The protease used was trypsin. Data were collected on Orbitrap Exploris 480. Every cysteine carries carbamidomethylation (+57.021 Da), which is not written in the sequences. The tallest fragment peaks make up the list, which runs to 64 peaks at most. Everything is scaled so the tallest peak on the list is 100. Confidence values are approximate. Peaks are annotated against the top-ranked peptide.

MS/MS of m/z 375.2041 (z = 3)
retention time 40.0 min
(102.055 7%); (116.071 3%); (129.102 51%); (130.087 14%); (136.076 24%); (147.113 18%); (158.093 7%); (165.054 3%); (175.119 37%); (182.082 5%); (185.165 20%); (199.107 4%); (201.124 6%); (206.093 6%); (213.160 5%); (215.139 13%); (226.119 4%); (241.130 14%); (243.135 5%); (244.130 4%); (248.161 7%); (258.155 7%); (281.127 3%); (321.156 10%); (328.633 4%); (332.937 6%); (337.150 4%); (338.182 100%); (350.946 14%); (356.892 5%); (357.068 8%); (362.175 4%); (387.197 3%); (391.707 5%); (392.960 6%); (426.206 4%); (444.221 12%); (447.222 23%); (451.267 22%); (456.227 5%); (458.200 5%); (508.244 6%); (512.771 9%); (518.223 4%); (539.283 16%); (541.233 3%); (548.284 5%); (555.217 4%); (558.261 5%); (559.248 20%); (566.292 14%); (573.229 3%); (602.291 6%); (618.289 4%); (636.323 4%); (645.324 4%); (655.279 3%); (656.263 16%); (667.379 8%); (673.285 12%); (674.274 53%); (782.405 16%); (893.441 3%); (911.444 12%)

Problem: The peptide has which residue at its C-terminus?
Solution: Lysine (K).

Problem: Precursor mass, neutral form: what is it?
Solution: 1122.590 Da = 3 × (m/z − 1.00728).

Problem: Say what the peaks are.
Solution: 102.055 imm. E; 116.071 y2-NH3++; 129.102 y1-H2O+; 130.087 y1-NH3+; 136.076 imm. Y; 147.113 y1+; 185.165 a2+; 213.160 b2+; 248.161 y2+; 391.707 y7++; 447.222 y8-H2O++; 456.227 y8++; 512.771 y9++; 539.283 y5+; 667.379 y6+; 782.405 y7+; 893.441 y8-H2O+; 911.444 y8+

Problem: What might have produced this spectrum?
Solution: VLEDKYGATK
P(correct): 99%
Not ruled out: -

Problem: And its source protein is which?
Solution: Enoyl-[acyl-carrier-protein] reductase, mitochondrial (ETR1, P38071), residues 219 to 228.

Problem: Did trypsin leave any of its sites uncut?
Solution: 1 found, after K5.